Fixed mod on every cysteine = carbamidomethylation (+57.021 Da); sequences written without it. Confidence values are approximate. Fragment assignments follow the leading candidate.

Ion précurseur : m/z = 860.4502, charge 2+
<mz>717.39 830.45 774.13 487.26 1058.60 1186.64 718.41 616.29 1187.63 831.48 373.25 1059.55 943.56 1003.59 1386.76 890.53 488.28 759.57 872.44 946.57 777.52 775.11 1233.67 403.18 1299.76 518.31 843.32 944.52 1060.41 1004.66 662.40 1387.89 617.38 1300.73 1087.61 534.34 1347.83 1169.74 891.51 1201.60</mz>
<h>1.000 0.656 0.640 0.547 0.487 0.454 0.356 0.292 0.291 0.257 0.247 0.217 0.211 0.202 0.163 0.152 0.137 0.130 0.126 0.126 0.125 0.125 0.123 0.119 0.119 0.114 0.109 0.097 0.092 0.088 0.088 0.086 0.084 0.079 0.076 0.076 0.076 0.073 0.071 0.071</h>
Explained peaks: 373.25 y3 +PTR, 487.26 y4 +N, 616.29 y5 +E, 717.39 y6 +T, 830.45 y7 +I, 943.56 y8 +I, 1058.60 y9 +D, 1186.64 y10 +Q, 1299.76 y11 +L, 1386.76 y12 +S, 534.34 b5, 662.40 b6 +Q, 777.52 b7 +D, 890.53 b8 +I, 1003.59 b9 +I, 1233.67 b11 +TE, 1347.83 b12 +N, 1169.74 y10-NH3, 403.18 b4-H2O, 872.44 b8-H2O, 1087.61 b10-NH3, 488.28 y4 13C, 617.38 y5 13C, 718.41 y6 13C, 831.48 y7 13C, 891.51 b8 13C, 944.52 y8 13C, 1004.66 b9 13C, 1059.55 y9 13C, 1187.63 y10 13C, 1300.73 y11 13C, 1387.89 y12 13C
Suggested sequence: YGISLQDIITENPTR
Reliability: near certain
Error: +1.1 ppm; Intensity explained: 84%; Bond coverage: 10 of 14; Protein: [acyl-carrier-protein] S-malonyltransferase (Tb09.211.3020, Q38DK4); Location: 46-60; Organism: Trypanosoma brucei; Neutral mass: 1718.886 Da; Residues the ladder does not order: Y1-I3, P13-R15

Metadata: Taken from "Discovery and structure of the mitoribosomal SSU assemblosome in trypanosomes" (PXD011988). The sample comes from Trypanosoma brucei brucei TREU927. The sample: strain: TREU927; material: affinity-purified mitoribosomal small subunit assembly intermediate. Proteins were proteolysed with trypsin. Analysis was carried out on LTQ Orbitrap Elite. Fragments were measured at unit resolution, so match them within 0.5 m/z.